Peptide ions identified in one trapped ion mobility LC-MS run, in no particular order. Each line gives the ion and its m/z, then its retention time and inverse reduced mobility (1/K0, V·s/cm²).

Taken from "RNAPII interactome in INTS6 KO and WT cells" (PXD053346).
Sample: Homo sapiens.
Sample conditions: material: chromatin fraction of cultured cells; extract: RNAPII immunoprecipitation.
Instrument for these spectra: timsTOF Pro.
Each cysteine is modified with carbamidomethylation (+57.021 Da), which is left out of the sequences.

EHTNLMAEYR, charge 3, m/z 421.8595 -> 1/K0 0.712, RT 14.7 min
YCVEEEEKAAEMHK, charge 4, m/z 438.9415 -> 1/K0 0.732, RT 13.6 min
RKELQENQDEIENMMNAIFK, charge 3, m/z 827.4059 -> 1/K0 0.945, RT 38.0 min
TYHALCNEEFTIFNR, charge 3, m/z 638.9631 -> 1/K0 0.863, RT 28.5 min
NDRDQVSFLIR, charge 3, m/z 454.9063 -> 1/K0 0.761, RT 23.7 min
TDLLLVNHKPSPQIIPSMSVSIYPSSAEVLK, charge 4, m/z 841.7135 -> 1/K0 0.960, RT 35.7 min
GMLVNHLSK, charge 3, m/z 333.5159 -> 1/K0 0.678, RT 13.1 min
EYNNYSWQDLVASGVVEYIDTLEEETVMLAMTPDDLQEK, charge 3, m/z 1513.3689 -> 1/K0 1.244, RT 43.1 min
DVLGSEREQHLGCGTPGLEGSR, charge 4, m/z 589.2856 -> 1/K0 0.844, RT 18.4 min
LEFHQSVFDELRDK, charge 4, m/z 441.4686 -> 1/K0 0.752, RT 25.8 min
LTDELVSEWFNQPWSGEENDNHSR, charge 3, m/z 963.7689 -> 1/K0 0.973, RT 38.3 min
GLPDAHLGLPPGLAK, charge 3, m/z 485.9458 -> 1/K0 0.843, RT 28.1 min
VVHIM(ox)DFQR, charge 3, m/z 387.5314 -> 1/K0 0.722, RT 15.8 min
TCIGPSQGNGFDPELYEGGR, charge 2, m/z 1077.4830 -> 1/K0 1.154, RT 27.0 min
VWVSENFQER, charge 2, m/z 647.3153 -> 1/K0 0.928, RT 22.0 min
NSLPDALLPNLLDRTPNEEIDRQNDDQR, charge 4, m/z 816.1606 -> 1/K0 0.934, RT 34.0 min
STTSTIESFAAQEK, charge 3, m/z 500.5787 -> 1/K0 0.815, RT 22.7 min
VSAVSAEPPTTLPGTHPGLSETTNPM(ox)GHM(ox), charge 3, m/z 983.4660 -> 1/K0 0.984, RT 22.7 min
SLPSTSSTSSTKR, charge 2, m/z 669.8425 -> 1/K0 0.956, RT 6.7 min
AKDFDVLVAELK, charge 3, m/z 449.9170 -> 1/K0 0.752, RT 30.3 min
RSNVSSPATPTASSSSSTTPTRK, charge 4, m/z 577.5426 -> 1/K0 0.886, RT 7.7 min
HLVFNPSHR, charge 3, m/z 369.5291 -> 1/K0 0.685, RT 11.0 min
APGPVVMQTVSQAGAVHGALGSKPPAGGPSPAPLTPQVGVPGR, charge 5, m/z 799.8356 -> 1/K0 1.053, RT 29.6 min
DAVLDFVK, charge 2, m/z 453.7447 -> 1/K0 0.801, RT 29.0 min
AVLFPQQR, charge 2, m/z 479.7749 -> 1/K0 0.818, RT 19.5 min
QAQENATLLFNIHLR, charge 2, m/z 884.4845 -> 1/K0 1.133, RT 32.2 min
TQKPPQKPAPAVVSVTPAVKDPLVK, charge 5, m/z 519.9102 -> 1/K0 0.885, RT 20.1 min
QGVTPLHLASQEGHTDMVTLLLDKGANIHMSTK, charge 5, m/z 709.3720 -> 1/K0 0.935, RT 32.8 min
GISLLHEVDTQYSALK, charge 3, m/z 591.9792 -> 1/K0 0.833, RT 29.3 min
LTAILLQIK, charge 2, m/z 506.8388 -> 1/K0 0.835, RT 33.0 min
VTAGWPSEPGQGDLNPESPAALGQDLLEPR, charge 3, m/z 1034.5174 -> 1/K0 1.031, RT 39.6 min
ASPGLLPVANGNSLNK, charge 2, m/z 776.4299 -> 1/K0 1.021, RT 24.6 min
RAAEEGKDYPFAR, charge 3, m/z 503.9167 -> 1/K0 0.816, RT 11.7 min
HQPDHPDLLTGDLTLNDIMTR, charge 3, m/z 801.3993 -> 1/K0 0.938, RT 33.5 min
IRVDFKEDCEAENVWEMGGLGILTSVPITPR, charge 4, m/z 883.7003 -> 1/K0 0.962, RT 42.5 min
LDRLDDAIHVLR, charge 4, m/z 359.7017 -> 1/K0 0.722, RT 24.0 min
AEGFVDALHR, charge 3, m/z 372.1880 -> 1/K0 0.711, RT 18.9 min
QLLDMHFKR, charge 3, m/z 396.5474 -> 1/K0 0.715, RT 19.0 min
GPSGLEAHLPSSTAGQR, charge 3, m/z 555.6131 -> 1/K0 0.775, RT 16.6 min